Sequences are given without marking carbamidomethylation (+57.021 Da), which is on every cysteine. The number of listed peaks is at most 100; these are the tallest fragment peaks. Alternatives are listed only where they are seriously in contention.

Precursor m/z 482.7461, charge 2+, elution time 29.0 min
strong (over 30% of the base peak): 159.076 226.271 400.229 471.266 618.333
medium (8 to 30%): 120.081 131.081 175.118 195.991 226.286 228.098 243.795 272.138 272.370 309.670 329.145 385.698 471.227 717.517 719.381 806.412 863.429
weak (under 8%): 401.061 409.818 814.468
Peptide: TGSTFAPQR (high)
Calculated mass: 963.4774 Da
Precursor error: +0.3 ppm
Backbone bonds with an ion: 7 of 8
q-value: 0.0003
Protein match: ABC transporter domain-containing protein (CHLRE_07g335400v5, A8JCJ9)
Location: 631-639
Observed mass: 963.478 Da
Residues whose order the peaks leave open: P7-Q8
Fragment assignments:
immonium F 120.08
a2 131.08
b2 159.08
y1 175.12
b3-H2O 228.10
y5 2+ 309.67
b4-H2O 329.15
y3 400.23
y4 471.27
y5 618.33
y6 719.38
y7 806.41
y8 863.43

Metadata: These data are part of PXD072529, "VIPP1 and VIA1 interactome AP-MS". Species listed for the study: Synechocystis sp. PCC 6803 and Chlamydomonas reinhardtii. Recorded for this sample: extract: co-immunoprecipitation eluate, in-gel trypsin digest. The protein sample was treated with trypsin for digestion. Method used for fragmentation: HCD.